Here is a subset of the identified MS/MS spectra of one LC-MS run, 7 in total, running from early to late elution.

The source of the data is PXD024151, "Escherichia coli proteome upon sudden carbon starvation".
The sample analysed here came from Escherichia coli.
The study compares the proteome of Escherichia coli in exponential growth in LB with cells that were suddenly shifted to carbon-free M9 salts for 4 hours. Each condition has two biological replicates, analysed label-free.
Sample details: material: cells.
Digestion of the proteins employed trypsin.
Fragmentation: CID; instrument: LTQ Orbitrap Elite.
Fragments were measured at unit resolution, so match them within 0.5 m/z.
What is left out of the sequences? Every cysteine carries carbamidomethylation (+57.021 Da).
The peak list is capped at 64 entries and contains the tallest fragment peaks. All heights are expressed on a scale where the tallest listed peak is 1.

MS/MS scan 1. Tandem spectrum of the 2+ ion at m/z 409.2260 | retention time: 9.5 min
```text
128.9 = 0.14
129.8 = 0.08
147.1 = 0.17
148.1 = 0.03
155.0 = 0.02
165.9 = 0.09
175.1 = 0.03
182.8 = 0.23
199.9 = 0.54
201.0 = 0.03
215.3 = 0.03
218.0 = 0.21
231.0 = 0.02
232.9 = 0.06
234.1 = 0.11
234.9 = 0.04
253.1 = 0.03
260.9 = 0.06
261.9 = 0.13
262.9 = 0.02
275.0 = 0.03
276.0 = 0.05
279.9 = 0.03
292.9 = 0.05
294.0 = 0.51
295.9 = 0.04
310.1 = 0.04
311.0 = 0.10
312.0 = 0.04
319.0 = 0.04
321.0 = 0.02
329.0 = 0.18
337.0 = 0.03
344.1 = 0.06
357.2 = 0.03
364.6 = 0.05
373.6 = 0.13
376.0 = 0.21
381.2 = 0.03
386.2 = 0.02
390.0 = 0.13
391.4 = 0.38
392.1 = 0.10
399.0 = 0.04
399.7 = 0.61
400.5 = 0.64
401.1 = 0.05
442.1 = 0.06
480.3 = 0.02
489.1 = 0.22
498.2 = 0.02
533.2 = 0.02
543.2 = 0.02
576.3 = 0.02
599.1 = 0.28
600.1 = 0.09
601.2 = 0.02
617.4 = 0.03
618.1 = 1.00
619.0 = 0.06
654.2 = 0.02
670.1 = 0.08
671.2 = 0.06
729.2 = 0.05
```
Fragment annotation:
  128.9 y1-H2O
  147.1 y1
  182.8 b2-NH3
  199.9 b2
  275.0 y2
  311.0 b3-H2O
  329.0 b3
  373.6 y6(2+)
  376.0 y3
  400.5 precursor-H2O(2+)
  442.1 b4
  489.1 y4
  543.2 b5
  618.1 y5
  619.0 y5 iso1
  654.2 b6-NH3
  671.2 b6
  729.2 y6-NH3
Peptide: AQEITQK
Confidence in the match: 90%
Also possible: none found
Formula: C34H60N10O13

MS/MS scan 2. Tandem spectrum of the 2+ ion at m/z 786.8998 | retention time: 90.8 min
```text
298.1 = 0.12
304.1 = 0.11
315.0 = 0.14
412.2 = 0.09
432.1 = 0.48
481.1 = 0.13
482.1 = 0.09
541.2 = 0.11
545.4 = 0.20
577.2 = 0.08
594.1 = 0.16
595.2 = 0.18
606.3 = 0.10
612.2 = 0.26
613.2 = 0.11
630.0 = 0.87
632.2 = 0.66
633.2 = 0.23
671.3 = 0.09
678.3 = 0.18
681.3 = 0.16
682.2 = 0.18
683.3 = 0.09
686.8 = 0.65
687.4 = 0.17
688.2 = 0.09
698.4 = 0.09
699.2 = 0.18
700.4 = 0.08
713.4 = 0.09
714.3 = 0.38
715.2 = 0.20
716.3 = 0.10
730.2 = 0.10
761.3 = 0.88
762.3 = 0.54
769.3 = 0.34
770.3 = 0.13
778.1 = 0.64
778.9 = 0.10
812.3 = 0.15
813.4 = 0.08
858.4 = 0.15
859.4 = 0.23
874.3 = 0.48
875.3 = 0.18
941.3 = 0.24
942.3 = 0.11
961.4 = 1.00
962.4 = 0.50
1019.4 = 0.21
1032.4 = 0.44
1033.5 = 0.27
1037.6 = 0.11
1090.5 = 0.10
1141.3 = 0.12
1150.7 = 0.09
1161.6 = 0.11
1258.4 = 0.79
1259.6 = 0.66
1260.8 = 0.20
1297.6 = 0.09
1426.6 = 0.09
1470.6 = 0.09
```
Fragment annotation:
  298.1 b3-NH3
  304.1 y2
  315.0 b3
  412.2 b4
  432.1 y3
  481.1 y8(2+)
  541.2 b5
  594.1 b6-H2O
  595.2 b6-NH3
  612.2 b6
  613.2 b6 iso1
  630.0 y11(2+)
  632.2 y5
  633.2 y5 iso1
  682.2 b7-NH3
  683.3 b7-NH3 iso1
  686.8 y12(2+)
  699.2 b7
  700.4 b7 iso1
  730.2 y13(2+)
  761.3 y6
  762.3 y6 iso1
  778.1 precursor-H2O(2+)
  812.3 b8
  813.4 b8 iso1
  874.3 y7
  875.3 y7 iso1
  941.3 b9
  942.3 b9 iso1
  961.4 y8
  962.4 y8 iso1
  1032.4 y9
  1033.5 y9 iso1
  1141.3 b11
  1161.6 y10
  1258.4 y11
  1259.6 y11 iso1
Peptide: ISNPEASIESLQER
Confidence in the match: 99%
Also possible: none found
Formula: C65H109N19O26
Species: Escherichia coli

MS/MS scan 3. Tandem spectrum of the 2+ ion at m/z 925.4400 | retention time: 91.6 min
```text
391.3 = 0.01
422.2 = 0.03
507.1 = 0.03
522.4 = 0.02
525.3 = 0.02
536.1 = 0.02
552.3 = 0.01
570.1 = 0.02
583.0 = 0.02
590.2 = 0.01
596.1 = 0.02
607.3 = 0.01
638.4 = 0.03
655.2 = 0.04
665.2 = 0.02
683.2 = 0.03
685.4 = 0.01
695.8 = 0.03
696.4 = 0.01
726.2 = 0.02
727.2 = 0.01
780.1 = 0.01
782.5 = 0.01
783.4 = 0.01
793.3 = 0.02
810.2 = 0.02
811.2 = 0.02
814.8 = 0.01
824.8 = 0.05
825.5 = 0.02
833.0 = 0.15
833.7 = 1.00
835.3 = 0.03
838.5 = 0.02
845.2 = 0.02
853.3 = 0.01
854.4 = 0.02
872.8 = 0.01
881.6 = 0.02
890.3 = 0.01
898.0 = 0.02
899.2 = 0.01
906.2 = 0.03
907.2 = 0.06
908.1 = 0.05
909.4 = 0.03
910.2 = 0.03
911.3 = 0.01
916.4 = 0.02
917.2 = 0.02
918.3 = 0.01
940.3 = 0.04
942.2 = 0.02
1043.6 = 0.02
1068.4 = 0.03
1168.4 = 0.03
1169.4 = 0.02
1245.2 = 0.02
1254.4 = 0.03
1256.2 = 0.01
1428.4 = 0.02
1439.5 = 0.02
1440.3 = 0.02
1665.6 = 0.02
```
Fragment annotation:
  422.2 y4
  596.1 b6
  833.7 y15(2+)
  835.3 y8-H2O
  940.3 y9
  1068.4 y10
  1254.4 y11
  1439.5 y13
  1440.3 y13 iso1
  1665.6 y15
Peptide: AIPEGQWQSCSALGMSK
Confidence in the match: 99%
Also possible: none found
Formula: C78H124N22O26S2
Species: Escherichia coli

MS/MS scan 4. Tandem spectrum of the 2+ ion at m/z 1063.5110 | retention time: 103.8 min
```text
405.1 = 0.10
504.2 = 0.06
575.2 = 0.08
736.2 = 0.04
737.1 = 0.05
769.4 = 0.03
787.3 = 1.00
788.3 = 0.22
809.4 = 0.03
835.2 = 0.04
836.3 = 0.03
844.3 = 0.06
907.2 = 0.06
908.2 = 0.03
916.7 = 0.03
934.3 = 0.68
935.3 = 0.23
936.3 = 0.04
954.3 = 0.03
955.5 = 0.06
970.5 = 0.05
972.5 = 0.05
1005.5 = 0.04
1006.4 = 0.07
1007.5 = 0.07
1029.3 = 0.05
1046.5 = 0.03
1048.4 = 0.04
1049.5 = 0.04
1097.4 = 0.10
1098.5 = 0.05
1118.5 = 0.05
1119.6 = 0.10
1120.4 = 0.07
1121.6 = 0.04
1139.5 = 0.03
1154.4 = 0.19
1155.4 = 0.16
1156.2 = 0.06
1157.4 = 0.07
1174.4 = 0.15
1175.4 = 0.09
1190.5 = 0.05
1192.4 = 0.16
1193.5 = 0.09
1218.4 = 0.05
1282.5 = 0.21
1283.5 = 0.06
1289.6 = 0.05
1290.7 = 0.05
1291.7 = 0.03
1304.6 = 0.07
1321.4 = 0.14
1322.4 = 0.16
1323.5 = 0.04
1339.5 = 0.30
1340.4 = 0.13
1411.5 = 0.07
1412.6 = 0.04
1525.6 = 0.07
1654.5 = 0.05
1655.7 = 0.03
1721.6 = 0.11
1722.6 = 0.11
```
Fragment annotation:
  405.1 y3
  504.2 y4
  575.2 y5
  787.3 y7
  788.3 y7 iso1
  844.3 b8
  934.3 y8
  935.3 y8 iso1
  954.3 b9-H2O
  970.5 y17(2+)
  972.5 b9
  1029.3 b10
  1097.4 y9
  1098.5 y9 iso1
  1154.4 y10
  1155.4 y10 iso1
  1174.4 b11-H2O
  1192.4 b11
  1193.5 b11 iso1
  1282.5 y11
  1283.5 y11 iso1
  1321.4 b12-H2O
  1322.4 b12-NH3
  1323.5 b12-NH3 iso1
  1339.5 b12
  1340.4 b12 iso1
  1411.5 y12
  1412.6 y12 iso1
  1525.6 y13
  1654.5 y14
  1655.7 y14 iso1
  1721.6 b16
  1722.6 b16 iso1
Peptide: SVTLAENEQGYFPDAVTER
Confidence in the match: 99%
Also possible: none found
Formula: C92H140N24O34
Species: Escherichia coli

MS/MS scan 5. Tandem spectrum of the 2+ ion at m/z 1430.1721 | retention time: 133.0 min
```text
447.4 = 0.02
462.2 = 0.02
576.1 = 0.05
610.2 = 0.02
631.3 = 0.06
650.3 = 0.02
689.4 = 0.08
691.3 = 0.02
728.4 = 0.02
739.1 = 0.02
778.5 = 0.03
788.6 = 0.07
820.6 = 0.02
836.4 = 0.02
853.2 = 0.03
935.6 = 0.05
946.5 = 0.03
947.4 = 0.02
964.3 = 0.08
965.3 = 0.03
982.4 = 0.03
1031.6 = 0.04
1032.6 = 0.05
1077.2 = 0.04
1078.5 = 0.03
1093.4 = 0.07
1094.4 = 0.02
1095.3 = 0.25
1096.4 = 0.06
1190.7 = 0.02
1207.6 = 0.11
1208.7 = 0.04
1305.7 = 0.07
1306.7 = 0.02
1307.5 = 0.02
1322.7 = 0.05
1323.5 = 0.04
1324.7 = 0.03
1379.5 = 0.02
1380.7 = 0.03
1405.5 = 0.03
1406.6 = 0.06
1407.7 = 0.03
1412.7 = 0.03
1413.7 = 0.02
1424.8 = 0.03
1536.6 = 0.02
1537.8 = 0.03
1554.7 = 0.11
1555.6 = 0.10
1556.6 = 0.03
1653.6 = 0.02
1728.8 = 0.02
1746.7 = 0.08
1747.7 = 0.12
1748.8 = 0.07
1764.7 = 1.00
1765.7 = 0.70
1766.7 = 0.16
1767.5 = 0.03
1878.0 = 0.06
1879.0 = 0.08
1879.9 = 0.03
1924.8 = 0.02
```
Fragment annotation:
  462.2 y4
  576.1 y5
  631.3 b5-H2O
  689.4 y6
  788.6 y7
  836.4 b7-NH3
  853.2 b7
  935.6 y8
  964.3 b8-H2O
  982.4 b8
  1032.6 y19(2+)
  1078.5 b9-NH3
  1093.4 y10
  1094.4 y10 iso1
  1095.3 b9
  1096.4 b9 iso1
  1190.7 y11-NH3
  1207.6 y11
  1208.7 y11 iso1
  1322.7 y12
  1323.5 y12 iso1
  1406.6 y13-NH3
  1407.7 y13-NH3 iso1
  1536.6 y14-H2O
  1554.7 y14
  1555.6 y14 iso1
  1746.7 y16-H2O
  1747.7 y16-NH3
  1764.7 y16
  1765.7 y16 iso1
  1878.0 y17
  1879.0 y17 iso1
  1924.8 b17
Peptide: EQEVYM[Oxidation]GEIPLMTDNGTFVINGTER
Confidence in the match: 99%
Also possible: none found
Formula: C122H191N31O44S2
Species: Escherichia coli

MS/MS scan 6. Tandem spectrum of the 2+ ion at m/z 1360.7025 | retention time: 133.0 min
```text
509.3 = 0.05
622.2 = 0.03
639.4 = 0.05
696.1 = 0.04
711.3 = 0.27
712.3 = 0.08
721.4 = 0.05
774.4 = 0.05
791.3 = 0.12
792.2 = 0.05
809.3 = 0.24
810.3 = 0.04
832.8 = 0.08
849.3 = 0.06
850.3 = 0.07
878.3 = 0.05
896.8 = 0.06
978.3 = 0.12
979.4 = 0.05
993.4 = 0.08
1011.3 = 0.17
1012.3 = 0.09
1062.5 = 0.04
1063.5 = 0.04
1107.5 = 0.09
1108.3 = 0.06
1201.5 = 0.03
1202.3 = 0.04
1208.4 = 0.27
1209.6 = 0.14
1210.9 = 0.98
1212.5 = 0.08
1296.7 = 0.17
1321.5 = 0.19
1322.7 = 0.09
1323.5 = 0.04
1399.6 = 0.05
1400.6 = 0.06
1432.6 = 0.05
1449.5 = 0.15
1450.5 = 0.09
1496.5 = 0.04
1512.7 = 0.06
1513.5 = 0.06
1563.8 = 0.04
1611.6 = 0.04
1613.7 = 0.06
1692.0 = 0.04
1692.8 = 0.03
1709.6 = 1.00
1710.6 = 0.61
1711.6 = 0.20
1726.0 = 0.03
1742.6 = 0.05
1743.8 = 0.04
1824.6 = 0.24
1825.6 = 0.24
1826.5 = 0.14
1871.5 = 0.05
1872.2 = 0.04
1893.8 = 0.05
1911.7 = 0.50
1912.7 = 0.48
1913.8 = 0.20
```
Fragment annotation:
  622.2 b6-NH3
  696.1 b7
  791.3 b8-H2O
  809.3 b8
  810.3 b8 iso1
  849.3 y7
  878.3 b9-H2O
  978.3 y8
  979.4 y8 iso1
  993.4 b10-H2O
  1011.3 b10
  1012.3 b10 iso1
  1107.5 y9
  1108.3 b11
  1201.5 y21-H2O(2+)
  1208.4 y10
  1209.6 y10 iso1
  1210.9 y21(2+)
  1321.5 y11
  1322.7 y11 iso1
  1399.6 b13
  1432.6 y12-NH3
  1449.5 y12
  1450.5 y12 iso1
  1512.7 b14
  1613.7 b15
  1709.6 y14
  1710.6 y14 iso1
  1742.6 b16
  1824.6 y15
  1825.6 y15 iso1
  1893.8 y16-H2O
  1911.7 y16
  1912.7 y16 iso1
Peptide: ATQPQLGISDPYQLTEEQYQAVLK
Confidence in the match: 99%
Also possible: none found
Formula: C121H190N30O41
Species: Escherichia coli

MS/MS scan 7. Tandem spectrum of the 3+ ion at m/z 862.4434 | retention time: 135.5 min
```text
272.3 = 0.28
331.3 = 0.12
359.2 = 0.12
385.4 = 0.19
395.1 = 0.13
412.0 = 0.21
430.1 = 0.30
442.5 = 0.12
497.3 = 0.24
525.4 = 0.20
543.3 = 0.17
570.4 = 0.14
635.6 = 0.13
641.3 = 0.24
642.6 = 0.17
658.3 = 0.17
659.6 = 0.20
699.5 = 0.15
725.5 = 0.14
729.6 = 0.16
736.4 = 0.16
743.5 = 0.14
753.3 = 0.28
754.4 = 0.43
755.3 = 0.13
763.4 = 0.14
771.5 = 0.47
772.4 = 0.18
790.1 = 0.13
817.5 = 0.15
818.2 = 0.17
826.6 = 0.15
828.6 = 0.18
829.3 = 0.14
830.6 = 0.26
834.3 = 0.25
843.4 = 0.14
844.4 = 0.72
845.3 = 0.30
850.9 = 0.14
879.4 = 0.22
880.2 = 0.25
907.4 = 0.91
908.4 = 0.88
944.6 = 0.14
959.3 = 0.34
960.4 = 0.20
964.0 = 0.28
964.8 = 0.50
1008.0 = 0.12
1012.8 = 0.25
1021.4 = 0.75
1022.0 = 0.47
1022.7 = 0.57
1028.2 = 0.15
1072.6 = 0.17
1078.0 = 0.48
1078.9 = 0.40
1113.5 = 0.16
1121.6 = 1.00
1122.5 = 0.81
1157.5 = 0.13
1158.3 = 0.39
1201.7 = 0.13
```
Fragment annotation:
  272.3 y2
  385.4 y3
  442.5 y4
  497.3 b5
  570.4 y5
  641.3 b7
  699.5 y6
  830.6 y7
  959.3 y8
  960.4 y8 iso1
  1072.6 y9
Peptide: VGKDPSGSPFNSLVQLEMEQGIPR
Confidence in the match: 90%
Also possible: DNISLDLGNNAEAVILREDM[Oxidation]LPR with an M+1 precursor (confidence 5%)
Another sequence also explains some of the peaks.
Formula: C112H181N31O37S
Species: Escherichia coli